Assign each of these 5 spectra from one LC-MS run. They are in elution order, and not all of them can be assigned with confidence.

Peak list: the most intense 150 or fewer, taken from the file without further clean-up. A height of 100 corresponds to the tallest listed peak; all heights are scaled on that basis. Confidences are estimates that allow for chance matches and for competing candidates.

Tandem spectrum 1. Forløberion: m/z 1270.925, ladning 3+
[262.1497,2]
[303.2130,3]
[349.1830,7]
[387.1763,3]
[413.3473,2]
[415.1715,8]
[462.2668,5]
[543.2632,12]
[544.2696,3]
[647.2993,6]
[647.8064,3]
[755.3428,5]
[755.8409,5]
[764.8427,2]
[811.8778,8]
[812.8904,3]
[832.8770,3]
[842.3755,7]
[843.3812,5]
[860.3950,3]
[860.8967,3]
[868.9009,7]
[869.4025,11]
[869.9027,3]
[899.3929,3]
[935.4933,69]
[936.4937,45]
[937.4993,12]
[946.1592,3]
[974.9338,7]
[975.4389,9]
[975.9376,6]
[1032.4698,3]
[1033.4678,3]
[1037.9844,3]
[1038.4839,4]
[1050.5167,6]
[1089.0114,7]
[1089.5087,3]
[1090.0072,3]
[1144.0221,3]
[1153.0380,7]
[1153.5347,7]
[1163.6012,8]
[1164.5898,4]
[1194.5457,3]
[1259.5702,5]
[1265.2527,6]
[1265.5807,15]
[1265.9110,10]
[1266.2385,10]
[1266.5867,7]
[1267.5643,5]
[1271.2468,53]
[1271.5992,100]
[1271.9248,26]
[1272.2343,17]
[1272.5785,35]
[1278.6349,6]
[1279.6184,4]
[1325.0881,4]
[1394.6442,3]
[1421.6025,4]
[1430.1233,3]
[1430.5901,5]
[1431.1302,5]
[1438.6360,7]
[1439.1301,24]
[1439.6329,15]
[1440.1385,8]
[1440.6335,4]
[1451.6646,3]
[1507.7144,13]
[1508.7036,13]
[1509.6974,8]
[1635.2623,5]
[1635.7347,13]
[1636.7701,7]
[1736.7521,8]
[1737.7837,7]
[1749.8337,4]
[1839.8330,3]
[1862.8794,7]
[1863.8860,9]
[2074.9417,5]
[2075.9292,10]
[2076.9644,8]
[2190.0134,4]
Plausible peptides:
#1 HGGYKPSDEH[Carbamidomethyl]KTDLNPDNLQGGDDLDPNYVLSSR - low
#2 HGGYKPSDEHK[Carbamidomethyl]TDLNPDNLQGGDDLDPNYVLSSR - very low
#3 HGGYKPSDE[Carbamidomethyl]HKTDLNPDNLQGGDDLDPNYVLSSR - very low
The site of the modification is ambiguous.
Peak annotations for the first candidate: y2 (262.15), y3 (349.18), a4 (387.18), b4 (415.17), y4 (462.27), b5 (543.26), b5 isotope (544.27), b11++ (647.30), b11++ isotope (647.81), b13++ (755.34), b13++ isotope (755.84), b14++ (811.88), b8 (842.38), b8 isotope (843.38), b15-NH3++ (860.40), b15-NH3++ isotope (860.90), b15++ (868.90), b15++ isotope (869.40), b15++ 2nd isotope (869.90), y8 (935.49), y8 isotope (936.49), y8 2nd isotope (937.50), b17++ (974.93), b17++ isotope (975.44), b17++ 2nd isotope (975.94), y19++ (1037.98), y19++ isotope (1038.48), y9 (1050.52), b20-NH3++ (1144.02), y10 (1163.60), y23++ (1259.57), precursor-NH3+++ (1265.25), precursor-NH3+++ isotope (1265.58), precursor-NH3+++ 2nd isotope (1265.91), precursor-NH3+++ 3rd isotope (1266.24), y11 (1278.63), b12 (1394.64), b26-NH3++ (1430.12), b26++ (1438.64), y14 (1507.71), y15 (1635.73), y17 (1862.88), y17 isotope (1863.89), y19 (2074.94), y19 isotope (2075.93)

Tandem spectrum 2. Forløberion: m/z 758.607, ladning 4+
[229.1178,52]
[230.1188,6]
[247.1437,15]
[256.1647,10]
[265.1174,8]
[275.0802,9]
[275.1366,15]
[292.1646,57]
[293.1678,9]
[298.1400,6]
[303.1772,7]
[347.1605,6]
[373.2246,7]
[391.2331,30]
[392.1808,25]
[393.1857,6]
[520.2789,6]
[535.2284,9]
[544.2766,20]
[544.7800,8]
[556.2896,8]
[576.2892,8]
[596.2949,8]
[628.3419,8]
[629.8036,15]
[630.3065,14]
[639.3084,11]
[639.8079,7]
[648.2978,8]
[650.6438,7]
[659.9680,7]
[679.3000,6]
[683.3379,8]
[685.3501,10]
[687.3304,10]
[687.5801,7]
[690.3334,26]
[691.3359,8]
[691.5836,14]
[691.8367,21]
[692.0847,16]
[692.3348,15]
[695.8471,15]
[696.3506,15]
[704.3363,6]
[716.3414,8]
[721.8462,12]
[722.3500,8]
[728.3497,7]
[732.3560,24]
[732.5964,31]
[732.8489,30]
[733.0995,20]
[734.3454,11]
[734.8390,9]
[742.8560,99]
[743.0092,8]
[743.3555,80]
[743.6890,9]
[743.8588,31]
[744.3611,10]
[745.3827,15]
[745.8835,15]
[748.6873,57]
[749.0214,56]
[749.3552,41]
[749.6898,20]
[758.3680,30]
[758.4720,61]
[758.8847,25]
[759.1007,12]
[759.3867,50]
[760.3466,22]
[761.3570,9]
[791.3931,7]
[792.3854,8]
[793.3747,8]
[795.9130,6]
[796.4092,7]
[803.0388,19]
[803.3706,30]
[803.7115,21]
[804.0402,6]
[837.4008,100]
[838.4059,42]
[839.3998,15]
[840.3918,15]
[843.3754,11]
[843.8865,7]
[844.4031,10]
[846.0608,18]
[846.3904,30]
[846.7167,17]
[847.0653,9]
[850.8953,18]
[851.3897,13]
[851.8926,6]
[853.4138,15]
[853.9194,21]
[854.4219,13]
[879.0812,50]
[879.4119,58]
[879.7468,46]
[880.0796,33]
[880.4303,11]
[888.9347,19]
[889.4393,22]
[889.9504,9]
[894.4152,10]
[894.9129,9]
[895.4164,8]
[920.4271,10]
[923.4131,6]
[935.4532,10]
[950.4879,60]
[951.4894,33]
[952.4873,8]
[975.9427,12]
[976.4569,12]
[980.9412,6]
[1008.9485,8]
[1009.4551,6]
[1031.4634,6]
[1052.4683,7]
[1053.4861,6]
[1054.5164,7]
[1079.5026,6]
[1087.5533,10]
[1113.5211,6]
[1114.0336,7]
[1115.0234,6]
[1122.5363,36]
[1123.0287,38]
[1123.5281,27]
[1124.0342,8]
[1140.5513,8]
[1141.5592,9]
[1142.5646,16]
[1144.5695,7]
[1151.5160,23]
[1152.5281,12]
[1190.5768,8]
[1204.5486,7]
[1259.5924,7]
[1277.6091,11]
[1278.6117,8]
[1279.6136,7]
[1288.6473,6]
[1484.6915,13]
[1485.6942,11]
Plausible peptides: no peptide assigned

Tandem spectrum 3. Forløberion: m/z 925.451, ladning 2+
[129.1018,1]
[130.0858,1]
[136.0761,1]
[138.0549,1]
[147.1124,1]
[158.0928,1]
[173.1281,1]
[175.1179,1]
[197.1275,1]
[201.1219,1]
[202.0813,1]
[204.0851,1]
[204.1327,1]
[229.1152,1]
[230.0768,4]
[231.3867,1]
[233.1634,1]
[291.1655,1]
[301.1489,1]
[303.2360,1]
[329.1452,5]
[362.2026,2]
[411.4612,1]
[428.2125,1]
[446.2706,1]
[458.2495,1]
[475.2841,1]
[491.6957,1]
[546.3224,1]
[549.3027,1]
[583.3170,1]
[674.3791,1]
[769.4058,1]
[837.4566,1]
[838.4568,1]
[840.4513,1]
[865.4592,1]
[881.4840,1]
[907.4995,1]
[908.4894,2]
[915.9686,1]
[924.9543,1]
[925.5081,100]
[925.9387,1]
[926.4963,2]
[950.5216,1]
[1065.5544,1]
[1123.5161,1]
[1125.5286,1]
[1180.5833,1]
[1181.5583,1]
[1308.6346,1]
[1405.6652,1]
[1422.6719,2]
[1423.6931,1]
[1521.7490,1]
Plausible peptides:
#1 [Carbamidomethyl]-GDVVNQDDLYQALASGK - medium
Peak annotations: y1-H2O (129.10), y1-NH3 (130.09), immonium Y (136.08), y1 (147.11), internal-DL-CO (201.12), a2 (202.08), y2 (204.13), internal-DL (229.12), b2 (230.08), y3 (291.17), a3 (301.15), b3 (329.15), y4 (362.20), b4 (428.21), y5 (475.28), y6 (546.32), y7 (674.38), y9 (950.52), y10 (1065.55), y11 (1180.58), y12 (1308.63), y13-NH3 (1405.67), y13 (1422.67), y14 (1521.75)

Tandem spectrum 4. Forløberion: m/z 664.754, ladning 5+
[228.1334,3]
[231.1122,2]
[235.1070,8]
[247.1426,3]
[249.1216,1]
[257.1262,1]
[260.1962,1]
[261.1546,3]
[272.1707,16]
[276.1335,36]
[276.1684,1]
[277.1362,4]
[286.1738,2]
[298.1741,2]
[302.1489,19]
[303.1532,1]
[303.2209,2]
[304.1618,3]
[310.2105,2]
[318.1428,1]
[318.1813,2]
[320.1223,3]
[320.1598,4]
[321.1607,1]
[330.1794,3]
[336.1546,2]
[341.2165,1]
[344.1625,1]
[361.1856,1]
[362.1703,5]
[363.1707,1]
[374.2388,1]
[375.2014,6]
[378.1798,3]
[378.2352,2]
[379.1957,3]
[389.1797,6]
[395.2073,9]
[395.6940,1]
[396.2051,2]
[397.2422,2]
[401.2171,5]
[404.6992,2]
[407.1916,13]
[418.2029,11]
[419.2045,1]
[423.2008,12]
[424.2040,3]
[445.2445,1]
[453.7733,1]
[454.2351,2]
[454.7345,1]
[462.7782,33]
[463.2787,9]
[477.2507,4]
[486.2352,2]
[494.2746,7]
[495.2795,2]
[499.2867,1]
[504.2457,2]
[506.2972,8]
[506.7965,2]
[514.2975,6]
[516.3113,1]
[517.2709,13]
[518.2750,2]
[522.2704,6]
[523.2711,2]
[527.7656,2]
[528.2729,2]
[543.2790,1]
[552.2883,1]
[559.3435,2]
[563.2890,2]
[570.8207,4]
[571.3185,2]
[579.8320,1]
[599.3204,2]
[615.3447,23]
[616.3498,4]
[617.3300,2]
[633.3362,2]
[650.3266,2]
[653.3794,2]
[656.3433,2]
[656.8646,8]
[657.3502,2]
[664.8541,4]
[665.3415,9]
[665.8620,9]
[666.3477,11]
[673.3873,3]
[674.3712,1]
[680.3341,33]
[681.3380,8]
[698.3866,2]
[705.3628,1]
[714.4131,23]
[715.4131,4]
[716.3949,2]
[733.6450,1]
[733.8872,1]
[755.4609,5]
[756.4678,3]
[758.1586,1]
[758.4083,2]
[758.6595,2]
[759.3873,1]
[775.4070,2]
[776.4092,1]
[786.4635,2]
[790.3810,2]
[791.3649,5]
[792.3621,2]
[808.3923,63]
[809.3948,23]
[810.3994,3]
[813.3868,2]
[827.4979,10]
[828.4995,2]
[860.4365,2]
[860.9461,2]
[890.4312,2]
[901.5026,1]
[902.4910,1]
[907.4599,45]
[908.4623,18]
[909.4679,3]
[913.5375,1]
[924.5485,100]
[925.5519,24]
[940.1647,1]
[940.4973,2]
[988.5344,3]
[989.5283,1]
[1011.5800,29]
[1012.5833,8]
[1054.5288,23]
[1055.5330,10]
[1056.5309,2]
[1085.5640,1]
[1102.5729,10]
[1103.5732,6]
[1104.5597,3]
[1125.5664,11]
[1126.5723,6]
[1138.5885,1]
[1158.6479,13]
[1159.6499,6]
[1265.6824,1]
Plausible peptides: no peptide assigned

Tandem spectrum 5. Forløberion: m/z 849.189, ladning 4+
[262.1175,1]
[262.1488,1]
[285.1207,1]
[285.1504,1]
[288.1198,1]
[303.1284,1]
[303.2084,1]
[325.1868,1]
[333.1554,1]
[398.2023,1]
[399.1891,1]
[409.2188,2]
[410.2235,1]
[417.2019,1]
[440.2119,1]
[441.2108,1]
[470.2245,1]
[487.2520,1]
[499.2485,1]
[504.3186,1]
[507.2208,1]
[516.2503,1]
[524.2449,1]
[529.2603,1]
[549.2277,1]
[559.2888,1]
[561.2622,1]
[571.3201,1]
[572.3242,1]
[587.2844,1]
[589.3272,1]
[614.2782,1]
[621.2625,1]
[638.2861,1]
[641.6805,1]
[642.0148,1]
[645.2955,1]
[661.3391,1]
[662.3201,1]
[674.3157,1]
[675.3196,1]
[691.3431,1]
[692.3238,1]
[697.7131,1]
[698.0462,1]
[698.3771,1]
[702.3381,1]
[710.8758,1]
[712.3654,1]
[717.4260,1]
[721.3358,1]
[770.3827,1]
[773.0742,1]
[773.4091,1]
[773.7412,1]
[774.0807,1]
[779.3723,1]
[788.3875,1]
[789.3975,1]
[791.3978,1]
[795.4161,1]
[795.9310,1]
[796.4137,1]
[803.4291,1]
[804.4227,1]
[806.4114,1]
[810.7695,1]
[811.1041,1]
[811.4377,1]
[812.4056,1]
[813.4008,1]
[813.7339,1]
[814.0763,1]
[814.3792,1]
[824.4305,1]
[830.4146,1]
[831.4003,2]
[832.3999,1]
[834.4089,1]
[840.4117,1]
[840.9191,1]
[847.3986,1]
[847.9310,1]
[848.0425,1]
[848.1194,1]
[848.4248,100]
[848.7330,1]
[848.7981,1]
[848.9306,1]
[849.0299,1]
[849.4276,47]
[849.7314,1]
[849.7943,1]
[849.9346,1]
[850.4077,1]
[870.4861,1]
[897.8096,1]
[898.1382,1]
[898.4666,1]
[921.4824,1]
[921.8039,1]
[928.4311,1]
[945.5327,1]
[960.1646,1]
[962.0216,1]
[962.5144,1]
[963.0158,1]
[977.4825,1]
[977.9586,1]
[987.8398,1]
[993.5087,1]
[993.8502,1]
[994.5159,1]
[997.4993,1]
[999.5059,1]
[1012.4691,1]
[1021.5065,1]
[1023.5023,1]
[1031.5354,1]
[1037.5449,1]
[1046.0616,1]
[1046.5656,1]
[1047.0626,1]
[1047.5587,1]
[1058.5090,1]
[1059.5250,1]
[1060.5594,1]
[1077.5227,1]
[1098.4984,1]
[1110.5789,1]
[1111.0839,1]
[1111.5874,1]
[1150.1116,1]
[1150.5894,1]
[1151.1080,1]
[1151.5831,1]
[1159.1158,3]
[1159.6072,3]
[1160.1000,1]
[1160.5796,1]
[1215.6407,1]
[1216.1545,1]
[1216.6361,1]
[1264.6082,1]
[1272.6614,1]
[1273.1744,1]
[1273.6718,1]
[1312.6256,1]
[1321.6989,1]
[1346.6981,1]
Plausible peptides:
#1 SQSLTNAFN[Deamidated]LPEPAPPRPSLSQDEVKAETIR - medium
#2 SQSLTN[Deamidated]AFNLPEPAPPRPSLSQDEVKAETIR - very low
#3 SQSLTNAFNLPEPAPPRPSLSQDEVKAETIR picked at isotope +1 - very low
Peak annotations for the first candidate: b3-H2O (285.12), b3 (303.13), internal-NAF (333.16), b4-H2O (398.20), b4-NH3 (399.19), b5-H2O (499.25), y5-H2O (571.32), y5-H2O isotope (572.32), y5 (589.33), b6-NH3 (614.28), y17+++ (641.68), y17+++ isotope (642.01), y19+++ (697.71), y19+++ isotope (698.05), y19+++ 2nd isotope (698.38), b7 (702.34), y6 (717.43), y21+++ (773.07), y21+++ isotope (773.41), y21+++ 2nd isotope (773.74), y21+++ 3rd isotope (774.08), y29++++ (795.42), y22+++ (810.77), y22+++ isotope (811.10), y22+++ 2nd isotope (811.44), b8-H2O (831.40), b8-H2O isotope (832.40), y25+++ (921.80), y8 (945.53), y17++ (962.02), y27+++ (993.51), y27+++ isotope (993.85), y19-NH3++ (1037.54), y19++ (1046.06), y19++ isotope (1046.57), y19++ 2nd isotope (1047.06), y19++ 3rd isotope (1047.56), y9 (1060.56), b10 (1077.52), y20++ (1110.58), y20++ isotope (1111.08), y20++ 2nd isotope (1111.59), y21-H2O++ (1150.11), y21-NH3++ (1150.59), y21++ (1159.12), y22++ (1215.64), y24++ (1346.70)

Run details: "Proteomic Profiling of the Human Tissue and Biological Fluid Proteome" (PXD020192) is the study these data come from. Taxon: Homo sapiens. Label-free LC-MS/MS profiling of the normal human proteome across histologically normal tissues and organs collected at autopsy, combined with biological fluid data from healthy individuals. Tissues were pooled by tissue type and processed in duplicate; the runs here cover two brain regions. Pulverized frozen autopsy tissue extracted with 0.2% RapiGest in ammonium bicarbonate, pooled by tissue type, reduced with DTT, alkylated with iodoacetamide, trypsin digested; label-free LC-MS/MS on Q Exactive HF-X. Recorded for this sample: material: frontal cortex; clinical group: normal. Enzyme used for proteolysis: trypsin. Fragmentation was done with HCD.